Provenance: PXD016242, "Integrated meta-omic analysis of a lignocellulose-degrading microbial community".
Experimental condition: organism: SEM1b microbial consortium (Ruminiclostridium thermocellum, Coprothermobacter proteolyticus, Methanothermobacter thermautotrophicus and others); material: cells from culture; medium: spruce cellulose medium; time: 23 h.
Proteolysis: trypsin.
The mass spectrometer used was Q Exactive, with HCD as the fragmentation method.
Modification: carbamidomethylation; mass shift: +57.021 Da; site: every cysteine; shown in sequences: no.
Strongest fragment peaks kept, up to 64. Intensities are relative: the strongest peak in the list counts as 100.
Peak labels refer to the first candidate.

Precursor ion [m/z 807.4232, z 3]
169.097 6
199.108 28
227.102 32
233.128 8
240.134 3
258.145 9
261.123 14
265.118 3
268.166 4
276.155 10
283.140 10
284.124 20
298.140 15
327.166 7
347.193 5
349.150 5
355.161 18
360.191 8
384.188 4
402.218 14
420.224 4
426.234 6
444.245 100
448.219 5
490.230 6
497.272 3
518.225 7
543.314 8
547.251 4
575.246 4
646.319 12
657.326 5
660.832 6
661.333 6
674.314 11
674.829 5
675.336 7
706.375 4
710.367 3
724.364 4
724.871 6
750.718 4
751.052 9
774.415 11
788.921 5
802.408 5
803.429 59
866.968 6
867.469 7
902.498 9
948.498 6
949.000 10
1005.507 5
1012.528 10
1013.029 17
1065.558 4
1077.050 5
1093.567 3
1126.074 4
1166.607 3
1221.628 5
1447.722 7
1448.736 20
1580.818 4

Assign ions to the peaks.
276.155 = y2 +EK, 347.193 = y3 +A, 444.245 = y4 +P, 543.314 = y5 +V, 706.375 = y6 +Y, 803.429 = y7 +P, 402.218 = y7++, 902.498 = y8 +V, 1065.558 = y9 +Y, 1166.607 = y10 +T, 1448.736 = y13 +PGQ, 724.871 = y13++, 788.921 = y14++ +K, 866.968 = y16++ +GV, 948.498 = y17++ +Y, 1012.528 = y19++ +GA, 1077.050 = y20++ +E, 750.718 = y21+++ +P, 268.166 = b3 +GLP, 258.145 = y2-H2O, 426.234 = y4-H2O, 169.097 = int PA, 199.108 = int PE-CO, 227.102 = int PE, 233.128 = int PY-CO, 261.123 = int PY, 265.118 = int TY, 283.140 = int PGQ, 284.124 = int PEG, 298.140 = int PAE, 349.150 = int GAYG, 355.161 = int PEGA, 360.191 = int YVP, 384.188 = int PGQT, 518.225 = int PEGAY, 547.251 = int PGQTY, 575.246 = int PEGAYG, 646.319 = int PGQTYV, 657.326 = int PYVPAE, 751.052 = y21+++ isotope, 867.469 = y16++ isotope, 949.000 = y17++ isotope, 1013.029 = y19++ isotope

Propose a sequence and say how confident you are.
GLPEGAYGVKPGQTYVPYVPAEK (prob. 99%)